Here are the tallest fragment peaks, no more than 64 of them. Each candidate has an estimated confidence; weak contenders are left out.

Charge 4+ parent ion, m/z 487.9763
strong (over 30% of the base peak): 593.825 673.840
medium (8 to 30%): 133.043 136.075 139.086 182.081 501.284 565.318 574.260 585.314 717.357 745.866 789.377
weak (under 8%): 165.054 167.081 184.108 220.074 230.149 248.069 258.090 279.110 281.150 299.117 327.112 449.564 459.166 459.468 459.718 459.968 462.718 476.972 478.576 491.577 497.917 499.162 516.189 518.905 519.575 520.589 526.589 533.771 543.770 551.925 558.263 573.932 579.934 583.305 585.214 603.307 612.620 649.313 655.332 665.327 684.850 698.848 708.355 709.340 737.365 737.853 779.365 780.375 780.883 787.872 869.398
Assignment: [+57.0215]-GPC[+57.0215]SGSC[+57.0215]GQGRTIRHVY
Chance of being right: 0.70
Assigned peaks:
133.04 → imm(C(cam))
136.08 → imm(Y)
182.08 → y1
184.11 → a2
220.07 → internal C[+57.0215]S-CO
248.07 → internal C[+57.0215]S
258.09 → internal PC[+57.0215]
281.15 → y2
449.56 → y11³⁺
459.17 → b4
459.47 → y16⁴⁺
459.72 → y16⁴⁺ iso1
459.97 → y16⁴⁺ iso2
478.58 → y12³⁺
501.28 → y8²⁺
516.19 → b5
526.59 → y14³⁺
565.32 → y9²⁺
579.93 → y15³⁺
585.21 → b6-H2O
585.31 → y10-NH3²⁺
593.83 → y10²⁺
665.33 → y11-NH3²⁺
673.84 → y11²⁺
708.36 → y12-H2O²⁺
717.36 → y12²⁺
745.87 → y13²⁺
780.38 → y14-H2O²⁺
780.88 → y14-H2O²⁺ iso1
789.38 → y14²⁺
869.40 → y15²⁺

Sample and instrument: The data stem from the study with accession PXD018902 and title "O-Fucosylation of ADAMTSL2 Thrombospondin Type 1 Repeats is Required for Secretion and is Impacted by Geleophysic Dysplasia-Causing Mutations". Biological source: Mus musculus. Sample conditions: strain: HEK293T (expression host); material: purified recombinant ADAMTSL2-Myc-6xHis protein. The digesting enzyme was chymotrypsin. The mass spectrometer used was Q Exactive, with HCD as the fragmentation method.